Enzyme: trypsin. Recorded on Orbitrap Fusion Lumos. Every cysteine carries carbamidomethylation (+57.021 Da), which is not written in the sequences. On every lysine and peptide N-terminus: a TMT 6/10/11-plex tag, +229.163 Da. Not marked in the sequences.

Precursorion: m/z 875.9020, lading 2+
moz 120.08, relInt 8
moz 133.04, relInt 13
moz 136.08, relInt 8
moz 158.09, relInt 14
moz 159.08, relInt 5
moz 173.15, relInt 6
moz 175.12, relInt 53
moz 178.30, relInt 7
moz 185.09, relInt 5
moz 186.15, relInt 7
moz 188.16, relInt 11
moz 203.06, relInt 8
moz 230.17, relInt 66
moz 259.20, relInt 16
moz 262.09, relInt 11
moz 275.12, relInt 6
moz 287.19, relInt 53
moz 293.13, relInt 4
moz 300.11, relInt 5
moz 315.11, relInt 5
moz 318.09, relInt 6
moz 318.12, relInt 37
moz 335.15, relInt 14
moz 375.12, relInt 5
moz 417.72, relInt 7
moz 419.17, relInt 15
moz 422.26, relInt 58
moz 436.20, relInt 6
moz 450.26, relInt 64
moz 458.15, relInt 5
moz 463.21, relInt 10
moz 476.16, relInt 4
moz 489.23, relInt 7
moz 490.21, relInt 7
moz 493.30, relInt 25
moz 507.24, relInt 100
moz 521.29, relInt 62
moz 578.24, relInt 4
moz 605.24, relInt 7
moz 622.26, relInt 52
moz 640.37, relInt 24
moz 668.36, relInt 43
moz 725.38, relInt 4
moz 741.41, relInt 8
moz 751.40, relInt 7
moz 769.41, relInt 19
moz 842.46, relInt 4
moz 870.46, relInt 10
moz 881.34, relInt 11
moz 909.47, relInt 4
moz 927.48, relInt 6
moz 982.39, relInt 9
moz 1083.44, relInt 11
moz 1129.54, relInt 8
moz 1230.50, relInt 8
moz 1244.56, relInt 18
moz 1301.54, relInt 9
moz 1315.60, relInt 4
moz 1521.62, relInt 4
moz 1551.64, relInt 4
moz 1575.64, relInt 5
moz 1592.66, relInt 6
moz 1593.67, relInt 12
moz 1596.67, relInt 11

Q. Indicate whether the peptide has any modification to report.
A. Nope.

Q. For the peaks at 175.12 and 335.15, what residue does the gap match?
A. The gap comes to 160.03. The residue that fits is cysteine (C) with carbamidomethylation, residue mass 160.03.

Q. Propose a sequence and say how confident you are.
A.
1) GYAFTTGSDDATCR - 0.99

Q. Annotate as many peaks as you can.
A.
120.08 immonium F
133.04 immonium C(cam)
136.08 immonium Y
158.09 y1-NH3+
159.08 int(TG)
175.12 y1+
230.17 tag ion
259.20 a1+
262.09 int(TC)
287.19 b1+
318.09 int(SDD)
318.12 y2-NH3+
335.15 y2+
375.12 int(GSDD)
419.17 y3-NH3+
422.26 a2+
436.20 y3+
450.26 b2+
489.23 y4-H2O+
490.21 y4-NH3+
493.30 a3+
507.24 y4+
521.29 b3+
605.24 y5-NH3+
622.26 y5+
640.37 a4+
668.36 b4+
741.41 a5+
751.40 b5-H2O+
769.41 b5+
842.46 a6+
870.46 b6+
881.34 y8+
909.47 b7-H2O+
927.48 b7+
982.39 y9+
1083.44 y10+
1129.54 b9+
1230.50 y11+
1244.56 b10+
1301.54 y12+
1315.60 b11+

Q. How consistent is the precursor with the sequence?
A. The computed m/z is 875.8988; the error is therefore +3.6 ppm.

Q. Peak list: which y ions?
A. y1, y2, y3, y4, y5, y8, y9, y10, y11 and y12.

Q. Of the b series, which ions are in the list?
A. b1, b2, b3, b4, b5, b6, b7, b9, b10 and b11.

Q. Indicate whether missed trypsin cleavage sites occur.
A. None.